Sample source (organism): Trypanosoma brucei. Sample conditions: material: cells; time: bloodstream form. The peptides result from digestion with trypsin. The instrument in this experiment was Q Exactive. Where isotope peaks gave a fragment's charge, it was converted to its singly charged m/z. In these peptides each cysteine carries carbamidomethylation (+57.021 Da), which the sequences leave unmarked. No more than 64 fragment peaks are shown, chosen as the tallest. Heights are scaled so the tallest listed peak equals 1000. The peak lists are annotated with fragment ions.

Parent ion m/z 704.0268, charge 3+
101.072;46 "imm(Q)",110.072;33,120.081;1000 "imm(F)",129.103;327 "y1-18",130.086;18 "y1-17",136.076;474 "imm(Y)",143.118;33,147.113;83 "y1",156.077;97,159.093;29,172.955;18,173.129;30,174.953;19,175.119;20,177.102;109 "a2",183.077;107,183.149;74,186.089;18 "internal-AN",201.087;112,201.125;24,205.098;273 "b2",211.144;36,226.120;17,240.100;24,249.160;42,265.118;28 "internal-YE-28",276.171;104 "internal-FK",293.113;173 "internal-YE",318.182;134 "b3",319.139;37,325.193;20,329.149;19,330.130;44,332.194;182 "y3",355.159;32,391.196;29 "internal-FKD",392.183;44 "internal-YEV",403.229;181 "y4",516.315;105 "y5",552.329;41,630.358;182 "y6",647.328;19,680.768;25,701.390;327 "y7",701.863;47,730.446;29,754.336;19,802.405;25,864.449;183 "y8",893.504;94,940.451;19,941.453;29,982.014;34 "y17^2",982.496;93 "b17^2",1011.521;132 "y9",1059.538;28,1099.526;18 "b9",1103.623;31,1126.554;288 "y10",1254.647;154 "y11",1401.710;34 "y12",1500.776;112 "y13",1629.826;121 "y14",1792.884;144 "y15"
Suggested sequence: FGLYEVFKDFYANLAGQK (prob. 99%)
Mods: none; Molecular formula: C102H144N22O27; Calculated monoisotopic mass: 2109.0571 Da; Error: +0.7 ppm; Backbone bonds with an ion: 16 of 17; Residues whose order the peaks leave open: G16-Q17